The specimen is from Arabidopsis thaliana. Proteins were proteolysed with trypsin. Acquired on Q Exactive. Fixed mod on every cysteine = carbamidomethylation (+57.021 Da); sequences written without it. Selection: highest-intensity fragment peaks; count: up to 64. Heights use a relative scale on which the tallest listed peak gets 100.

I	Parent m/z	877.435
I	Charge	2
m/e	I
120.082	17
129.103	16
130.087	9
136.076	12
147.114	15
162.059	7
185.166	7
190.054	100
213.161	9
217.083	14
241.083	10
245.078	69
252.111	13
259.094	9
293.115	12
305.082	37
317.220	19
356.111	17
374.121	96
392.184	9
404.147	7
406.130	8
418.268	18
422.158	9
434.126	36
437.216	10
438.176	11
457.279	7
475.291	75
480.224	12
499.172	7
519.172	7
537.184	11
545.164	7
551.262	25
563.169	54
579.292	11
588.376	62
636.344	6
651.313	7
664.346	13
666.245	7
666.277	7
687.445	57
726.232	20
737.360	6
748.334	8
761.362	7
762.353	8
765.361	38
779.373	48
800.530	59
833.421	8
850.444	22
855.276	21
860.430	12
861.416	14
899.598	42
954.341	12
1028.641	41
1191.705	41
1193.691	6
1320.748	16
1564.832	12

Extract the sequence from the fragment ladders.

For precursor m/z 877.435 and charge 2+: neutral mass 1752.855 Da.

Starting from water plus a proton (19.018), the y series reads from the C-terminus:
y1 147.114: +128.096 = K
y3 317.220: +170.106 = a gap that could be A + V, or G + L/I
y4 418.268: +101.048 = T
y5 475.291: +57.023 = G
y6 588.376: +113.085 = L/I
y7 687.445: +99.069 = V
y8 800.530: +113.085 = L/I
y9 899.598: +99.068 = V
y10 1028.641: +129.043 = E
y11 1191.705: +163.064 = Y
y12 1320.748: +129.043 = E
y14 1564.832: +244.084 = a gap that could be D + E, or M(+15.99) + P
Interval from the last y ion to the full peptide (MH+): 189.03 = M(+15.99) with the terminal +42.01

Take a proton (1.007) as the start and read the b series from the N-terminus:
b1 190.054: +189.047 = M(+15.99) with the terminal +42.01
b2 305.082: +115.028 = D
b3 434.126: +129.044 = E
b4 563.169: +129.043 = E
b5 726.232: +163.063 = Y
b6 855.276: +129.044 = E
b7 954.341: +99.065 = V

Partial sequence: [Acetyl]-M[Oxidation]DEEYEVLVLGT<gap 170.106>K. I and L are not distinguished.

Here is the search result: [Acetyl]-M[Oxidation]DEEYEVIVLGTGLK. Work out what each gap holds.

170.106 = GL (calculated 170.106)
The whole peptide comes to 1752.849 Da, against 1752.855 measured.

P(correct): 99%
Marked peaks:
129.103 y1-18
130.087 y1-17
136.076 imm(Y)
147.114 y1
162.059 a1
185.166 VI-28 internal
190.054 b1
213.161 VI internal
217.083 DE-28 internal
241.083 b2-64
245.078 DE internal
259.094 EE internal
293.115 EY internal
305.082 b2
317.220 y3
356.111 DEE-18 internal
374.121 DEE internal
392.184 YEV internal
404.147 EEY-18 internal
406.130 a3
418.268 y4
422.158 EEY internal
434.126 b3
457.279 y5-18
475.291 y5
499.172 b4-64
537.184 DEEY internal
545.164 b4-18
563.169 b4
588.376 y6
687.445 y7
726.232 b5
800.530 y8
855.276 b6
899.598 y9
954.341 b7
1028.641 y10
1191.705 y11
1320.748 y12
1564.832 y14